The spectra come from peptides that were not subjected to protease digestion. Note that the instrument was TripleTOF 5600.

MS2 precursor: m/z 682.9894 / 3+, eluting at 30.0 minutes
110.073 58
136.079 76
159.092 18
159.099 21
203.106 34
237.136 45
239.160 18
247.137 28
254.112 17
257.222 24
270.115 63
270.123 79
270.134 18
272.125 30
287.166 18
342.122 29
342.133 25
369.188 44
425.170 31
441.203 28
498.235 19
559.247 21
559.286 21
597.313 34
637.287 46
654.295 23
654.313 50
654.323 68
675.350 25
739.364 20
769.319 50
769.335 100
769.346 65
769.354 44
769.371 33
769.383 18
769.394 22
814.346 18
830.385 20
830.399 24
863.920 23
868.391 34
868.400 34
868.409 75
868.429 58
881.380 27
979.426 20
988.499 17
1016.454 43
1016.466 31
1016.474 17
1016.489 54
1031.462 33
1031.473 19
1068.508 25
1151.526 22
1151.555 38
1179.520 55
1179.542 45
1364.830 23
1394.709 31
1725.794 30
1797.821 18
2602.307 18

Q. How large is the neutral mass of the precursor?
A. The expression (m/z − 1.00728) × 3 evaluates to 2045.946 Da.

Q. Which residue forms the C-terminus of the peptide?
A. Asparagine [N].

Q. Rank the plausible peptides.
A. DPEVKFNWYVDGVEVHN (firm)

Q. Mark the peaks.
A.
- y2 +HN, 270.123
- y3 +V, 369.188
- y4 +E, 498.235
- y6 +GV, 654.323
- y7 +D, 769.346
- y8 +V, 868.409
- y9 +Y, 1031.473
- b3 +DPE, 342.133
- b4 +V, 441.203
- b7 +KFN, 830.399
- b8 +W, 1016.489
- b9 +Y, 1179.542
- y6-NH3, 637.287
- a9, 1151.555
- int VDG, 272.125
- Imm-H, 110.073
- Imm-W, 159.092

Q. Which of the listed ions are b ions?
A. b3, b4, b7, b8 and b9.

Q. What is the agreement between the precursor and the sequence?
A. Calculation gives m/z 682.9900, hence an error of -0.9 ppm.

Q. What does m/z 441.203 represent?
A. The ion b4 gives the peak at m/z 441.203; it corresponds to the first 4 residues (DPEV), charge 1+.

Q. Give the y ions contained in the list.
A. y2, y3, y4, y6, y7, y8 and y9.